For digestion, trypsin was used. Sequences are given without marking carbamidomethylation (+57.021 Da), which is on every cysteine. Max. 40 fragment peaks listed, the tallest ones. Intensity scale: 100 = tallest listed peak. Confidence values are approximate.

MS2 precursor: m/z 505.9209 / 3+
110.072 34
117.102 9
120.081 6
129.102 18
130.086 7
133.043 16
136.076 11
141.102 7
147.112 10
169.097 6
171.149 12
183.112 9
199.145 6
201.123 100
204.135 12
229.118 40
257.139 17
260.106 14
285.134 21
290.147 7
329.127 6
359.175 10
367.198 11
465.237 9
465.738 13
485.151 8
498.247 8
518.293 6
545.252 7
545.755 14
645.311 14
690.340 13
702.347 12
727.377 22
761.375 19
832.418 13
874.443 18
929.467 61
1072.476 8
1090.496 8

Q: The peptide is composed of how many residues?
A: Length: 14 residues.

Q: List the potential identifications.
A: DLVVCPAAGDENKK
Confidence in the match: 99%
Other possibilities: none

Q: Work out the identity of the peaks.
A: 129.102 is y1-H2O+ | 130.086 is y1-NH3+ | 133.043 is imm. C(cam) | 141.102 is internal PA-CO | 147.112 is y1+ | 169.097 is internal PA | 171.149 is internal VV-CO | 199.145 is internal VV | 201.123 is a2+ | 229.118 is b2+ | 260.106 is internal VC | 329.127 is internal CPA | 359.175 is internal VVC | 465.237 is y9++ | 518.293 is y4+ | 545.252 is y10++ | 690.340 is y6+ | 761.375 is y7+ | 832.418 is y8+ | 929.467 is y9+ | 1072.476 is y10-NH3+
Another precursor seems to contribute: HFAAAFYGK (2+, m/z 506.26): 204.135 is y2+ | 285.134 is b2+ | 367.198 is y3+ | 498.247 is b5+ | 645.311 is b6+ | 727.377 is y7+ | 874.443 is y8+